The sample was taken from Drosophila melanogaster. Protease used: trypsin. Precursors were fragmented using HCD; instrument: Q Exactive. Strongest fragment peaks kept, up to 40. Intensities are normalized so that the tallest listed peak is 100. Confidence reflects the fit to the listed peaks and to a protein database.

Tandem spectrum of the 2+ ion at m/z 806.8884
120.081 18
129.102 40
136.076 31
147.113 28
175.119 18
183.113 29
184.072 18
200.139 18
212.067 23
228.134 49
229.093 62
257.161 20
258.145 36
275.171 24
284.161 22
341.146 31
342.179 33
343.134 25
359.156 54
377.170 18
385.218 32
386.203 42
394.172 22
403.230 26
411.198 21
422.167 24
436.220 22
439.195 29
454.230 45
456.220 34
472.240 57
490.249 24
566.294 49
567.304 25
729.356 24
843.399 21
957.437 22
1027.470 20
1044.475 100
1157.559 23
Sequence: LNNNISNNYYQQK 99%
Mods: none | Formula: C69H105N21O24 | Monoisotopic mass: 1611.7641 Da | Mass error: -1.2 ppm | Share of listed intensity explained: 61% | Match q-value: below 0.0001 | Taxon: Drosophila melanogaster | Neutral mass: 1611.762 Da | Residues the ladder does not order: L1-N2
Peak annotations: 129.10 (y1-18), 136.08 (immonium Y), 147.11 (y1), 200.14 (a2), 228.13 (b2), 229.09 (internal NN), 257.16 (y2-18), 258.15 (y2-17), 275.17 (y2), 342.18 (b3), 343.13 (internal NNN), 385.22 (y3-18), 386.20 (y3-17), 403.23 (y3), 439.20 (b4-17), 456.22 (b4), 566.29 (y4), 729.36 (y5), 843.40 (y6), 957.44 (y7), 1044.48 (y8), 1157.56 (y9)